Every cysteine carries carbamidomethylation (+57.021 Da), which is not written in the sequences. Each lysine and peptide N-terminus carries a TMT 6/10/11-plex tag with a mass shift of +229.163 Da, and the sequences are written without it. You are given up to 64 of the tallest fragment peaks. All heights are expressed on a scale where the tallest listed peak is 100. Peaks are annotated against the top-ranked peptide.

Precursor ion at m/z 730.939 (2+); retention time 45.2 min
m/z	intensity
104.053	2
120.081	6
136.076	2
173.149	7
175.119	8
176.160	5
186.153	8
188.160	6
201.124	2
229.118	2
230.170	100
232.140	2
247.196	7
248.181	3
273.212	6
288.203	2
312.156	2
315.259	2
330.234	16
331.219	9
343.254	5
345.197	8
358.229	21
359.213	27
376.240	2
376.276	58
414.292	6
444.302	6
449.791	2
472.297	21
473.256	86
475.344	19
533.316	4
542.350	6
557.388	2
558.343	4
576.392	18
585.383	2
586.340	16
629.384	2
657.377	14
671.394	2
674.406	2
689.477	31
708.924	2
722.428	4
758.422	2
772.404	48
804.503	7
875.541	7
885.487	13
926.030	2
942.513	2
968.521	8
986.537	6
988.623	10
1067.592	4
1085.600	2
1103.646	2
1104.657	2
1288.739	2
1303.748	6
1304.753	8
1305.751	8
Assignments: 376.28 = y1+; 475.34 = y2+; 576.39 = y3+; 689.48 = y4+; 804.50 = y5+; 875.54 = y6+; 988.62 = y7+; 1103.65 = y8+; 358.23 = b1+; 473.26 = b2+; 586.34 = b3+; 657.38 = b4+; 772.40 = b5+; 885.49 = b6+; 986.54 = b7+; 1085.60 = b8+; 968.52 = b7-H2O+; 1067.59 = b8-H2O+; 330.23 = a1+; 558.34 = a3+; 629.38 = a4+; 722.43 = prec-NH3++; 201.12 = internal TV; 229.12 = internal DI; 230.17 = cleaved tag; 1104.66 = y8+ 13C
Peptide: QDIADLTVK
Match confidence: firm
Modified residues: only the fixed ones
Chemical formula: C59[13C]8H115N13[15N]2O20
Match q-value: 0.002
Protein match: Myosin-binding protein C, fast-type (Mybpc2, Q5XKE0)
Position in protein: 438-446
Organism: Mus musculus
Neutral mass: 1459.863 Da
Termini: one end was not made by the enzyme

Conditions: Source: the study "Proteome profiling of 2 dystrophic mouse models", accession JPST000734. The sample was obtained from Mus musculus. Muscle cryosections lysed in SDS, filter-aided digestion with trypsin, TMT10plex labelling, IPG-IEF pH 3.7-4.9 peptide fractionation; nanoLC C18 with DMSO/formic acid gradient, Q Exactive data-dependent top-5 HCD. Sample conditions: strain: C57BL/6 background; material: tibialis anterior muscle; health: mixed: healthy and Duchenne muscular dystrophy models; time: 80 weeks of age; multiplexed genotypes: wild type, mdx, mdx52 (3 mice each); fraction: IEF fraction 24. The protein sample was treated with trypsin for digestion. Setup: Q Exactive, HCD.